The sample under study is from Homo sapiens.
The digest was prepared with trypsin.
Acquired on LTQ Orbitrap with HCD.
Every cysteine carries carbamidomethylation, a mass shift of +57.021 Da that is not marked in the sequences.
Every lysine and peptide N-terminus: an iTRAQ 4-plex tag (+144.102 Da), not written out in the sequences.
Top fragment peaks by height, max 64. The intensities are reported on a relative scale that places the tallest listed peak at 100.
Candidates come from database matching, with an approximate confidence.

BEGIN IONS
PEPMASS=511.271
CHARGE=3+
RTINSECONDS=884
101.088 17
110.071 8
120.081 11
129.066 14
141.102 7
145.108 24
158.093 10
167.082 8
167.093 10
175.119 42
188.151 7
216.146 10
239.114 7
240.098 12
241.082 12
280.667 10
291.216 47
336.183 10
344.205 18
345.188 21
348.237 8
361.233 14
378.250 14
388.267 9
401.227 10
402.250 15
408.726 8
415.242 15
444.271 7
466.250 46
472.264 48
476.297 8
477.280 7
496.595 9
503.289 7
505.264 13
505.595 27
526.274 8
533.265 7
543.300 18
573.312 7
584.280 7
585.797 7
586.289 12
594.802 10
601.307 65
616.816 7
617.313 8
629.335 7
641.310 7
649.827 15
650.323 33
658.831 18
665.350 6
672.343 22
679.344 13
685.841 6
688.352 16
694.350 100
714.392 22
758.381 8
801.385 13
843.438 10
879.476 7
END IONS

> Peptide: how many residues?
Its length is 11 residues.

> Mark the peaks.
[(145.108, "whole tag"), (158.093, "y1-NH3"), (175.119, "y1"), (188.151, "a1"), (216.146, "b1"), (280.667, "y4²⁺"), (336.183, "y5-H2O²⁺"), (344.205, "b2"), (345.188, "y5²⁺"), (415.242, "y3-NH3"), (444.271, "a3"), (466.250, "y7²⁺"), (472.264, "b3"), (505.264, "prec-H2O³⁺"), (505.595, "prec-NH3³⁺"), (543.300, "y4-NH3"), (573.312, "a4"), (584.280, "b4-NH3"), (585.797, "y9-H2O²⁺"), (586.289, "y9-NH3²⁺"), (594.802, "y9²⁺"), (601.307, "b4"), (649.827, "y10-H2O²⁺"), (650.323, "y10-NH3²⁺"), (658.831, "y10²⁺"), (672.343, "y5-NH3"), (679.344, "b10²⁺"), (714.392, "b5"), (801.385, "y6-NH3"), (843.438, "b6")]

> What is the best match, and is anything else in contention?
AQQELEEQTRR, secure

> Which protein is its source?
Moesin (MSN, P26038), residues 361 to 371.

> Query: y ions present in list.
y1, y4, y5, y7, y9 and y10.

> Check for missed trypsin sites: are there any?
It contains 1, located after R10.

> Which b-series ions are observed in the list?
b1, b2, b3, b4, b5, b6 and b10.